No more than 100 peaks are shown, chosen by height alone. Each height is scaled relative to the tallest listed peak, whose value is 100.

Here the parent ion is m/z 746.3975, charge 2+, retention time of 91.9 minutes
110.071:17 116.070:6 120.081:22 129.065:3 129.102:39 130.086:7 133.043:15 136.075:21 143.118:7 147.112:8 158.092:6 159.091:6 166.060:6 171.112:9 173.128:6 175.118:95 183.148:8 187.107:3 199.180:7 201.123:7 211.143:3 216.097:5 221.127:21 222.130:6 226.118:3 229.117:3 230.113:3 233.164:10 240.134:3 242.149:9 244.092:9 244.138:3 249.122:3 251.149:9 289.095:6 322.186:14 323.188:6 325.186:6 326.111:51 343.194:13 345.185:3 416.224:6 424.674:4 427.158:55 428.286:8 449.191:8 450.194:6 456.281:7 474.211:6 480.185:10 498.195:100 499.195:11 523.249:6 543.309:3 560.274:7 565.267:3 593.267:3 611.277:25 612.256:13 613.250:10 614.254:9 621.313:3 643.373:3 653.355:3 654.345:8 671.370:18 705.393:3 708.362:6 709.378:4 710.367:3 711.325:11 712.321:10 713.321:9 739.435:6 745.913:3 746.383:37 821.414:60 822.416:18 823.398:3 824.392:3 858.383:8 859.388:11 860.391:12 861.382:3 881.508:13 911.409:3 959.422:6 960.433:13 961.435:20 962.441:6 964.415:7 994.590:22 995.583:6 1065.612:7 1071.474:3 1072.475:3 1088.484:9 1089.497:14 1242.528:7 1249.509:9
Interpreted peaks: 175.118 = y1 +R | 326.111 = y2 +C(triox) | 427.158 = y3 +T | 498.195 = y4 +A | 611.277 = y5 +I | 821.414 = y7 +PL | 343.194 = b3 +KVD | 456.281 = b4 +L | 543.309 = b5 +S | 671.370 = b6 +Q | 881.508 = b8 +PL | 994.590 = b9 +I | 1065.612 = b10 +A | 158.092 = y1-NH3 | 480.185 = y4-H2O | 593.267 = y5-H2O | 211.143 = b2-NH3 | 325.186 = b3-H2O | 653.355 = b6-H2O | 654.345 = b6-NH3 | 428.286 = a4 | 643.373 = a6 | 173.128 = int. LS-CO | 201.123 = int. LS | 216.097 = int. SQ | 226.118 = int. QP | 229.117 = int. DL | 499.195 = y4 iso1 | 822.416 = y7 iso1
Proposed peptides:
#1 KVDLSQPLIATC(triox)R, 90%
Molecular formula: C62H110N18O22S
Monoisotopic mass: 1490.7763 Da
Share of listed intensity explained: 48%
Bond coverage: 9 of 12
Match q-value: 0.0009
Measured neutral mass: 1490.780 Da
Order not shown by the fragments: K1-D3, P7-L8

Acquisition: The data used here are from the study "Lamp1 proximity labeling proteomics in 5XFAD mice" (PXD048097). Taxonomy: Mus musculus. Sample conditions: treatment: proximity labeling with Lamp1 bait. Cleaved with trypsin. Instrument: Q Exactive, HCD.